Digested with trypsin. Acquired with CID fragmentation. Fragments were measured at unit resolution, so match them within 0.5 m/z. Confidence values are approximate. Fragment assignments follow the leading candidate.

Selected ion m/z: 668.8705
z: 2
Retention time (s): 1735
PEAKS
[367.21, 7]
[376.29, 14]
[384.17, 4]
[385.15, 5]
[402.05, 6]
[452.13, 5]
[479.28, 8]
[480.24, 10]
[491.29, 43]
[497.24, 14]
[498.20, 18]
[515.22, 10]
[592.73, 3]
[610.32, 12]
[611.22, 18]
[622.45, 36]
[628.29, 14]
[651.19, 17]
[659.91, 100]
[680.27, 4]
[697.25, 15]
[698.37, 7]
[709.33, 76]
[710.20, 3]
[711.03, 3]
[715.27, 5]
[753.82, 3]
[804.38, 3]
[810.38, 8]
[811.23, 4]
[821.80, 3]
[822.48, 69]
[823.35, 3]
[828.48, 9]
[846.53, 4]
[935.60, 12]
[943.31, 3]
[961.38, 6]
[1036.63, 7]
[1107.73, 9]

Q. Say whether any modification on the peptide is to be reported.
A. Yes, the peptide is modified: a TMT 6/10/11-plex tag on K10.

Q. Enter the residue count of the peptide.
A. Residue count: 10.

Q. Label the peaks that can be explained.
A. 376.29 y1; 491.29 y2; 622.45 y3; 709.33 y4; 822.48 y5; 935.60 y6; 1036.63 y7; 1107.73 y8; 402.05 b4; 515.22 b5; 628.29 b6; 715.27 b7; 846.53 b8; 961.38 b9; 804.38 y5-H2O; 384.17 b4-H2O; 385.15 b4-NH3; 497.24 b5-H2O; 498.20 b5-NH3; 610.32 b6-H2O; 611.22 b6-NH3; 697.25 b7-H2O; 828.48 b8-H2O; 943.31 b9-H2O; 659.91 precursor-H2O²⁺; 710.20 y4 M+1; 823.35 y5 M+1

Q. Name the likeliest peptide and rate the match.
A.
  QTATILSMDK[TMT6plex] (99%)

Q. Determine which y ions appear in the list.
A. y1, y2, y3, y4, y5, y6, y7 and y8.